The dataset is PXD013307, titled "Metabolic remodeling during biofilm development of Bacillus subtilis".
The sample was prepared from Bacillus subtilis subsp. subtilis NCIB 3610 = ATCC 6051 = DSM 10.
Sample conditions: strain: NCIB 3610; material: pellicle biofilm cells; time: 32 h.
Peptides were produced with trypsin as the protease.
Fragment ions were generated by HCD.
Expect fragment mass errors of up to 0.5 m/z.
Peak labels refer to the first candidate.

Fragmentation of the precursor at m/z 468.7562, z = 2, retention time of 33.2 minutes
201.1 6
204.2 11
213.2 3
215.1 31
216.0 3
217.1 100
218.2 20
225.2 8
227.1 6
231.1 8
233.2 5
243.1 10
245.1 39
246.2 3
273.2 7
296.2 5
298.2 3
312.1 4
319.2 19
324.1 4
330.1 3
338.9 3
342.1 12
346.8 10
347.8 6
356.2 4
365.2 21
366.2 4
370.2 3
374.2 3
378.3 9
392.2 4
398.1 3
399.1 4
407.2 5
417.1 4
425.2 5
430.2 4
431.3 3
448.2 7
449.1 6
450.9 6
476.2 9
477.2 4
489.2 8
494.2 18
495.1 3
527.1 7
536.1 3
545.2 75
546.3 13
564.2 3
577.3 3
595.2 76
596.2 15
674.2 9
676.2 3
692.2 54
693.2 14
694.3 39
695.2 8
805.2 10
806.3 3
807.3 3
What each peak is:
365.2,y3 +FAK
494.2,y4 +E
595.2,y5 +T
694.3,y6 +V
243.1,b2 +EL
342.1,b3 +V
476.2,y4-H2O
577.3,y5-H2O
676.2,y6-H2O
324.1,b3-H2O
425.2,b4-H2O
215.1,a2
366.2,y3 M+1
495.1,y4 M+1
596.2,y5 M+1
695.2,y6 M+1
Rank 1: ELVTEFAK (confidence 99%)
PTMs: none; Mass error: +1.5 ppm; Cleavages seen: 4 of 7; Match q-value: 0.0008; Protein's organism: Bacillus subtilis; Precursor neutral mass: 935.498 Da; Order not shown by the fragments: E1-L2, F6-K8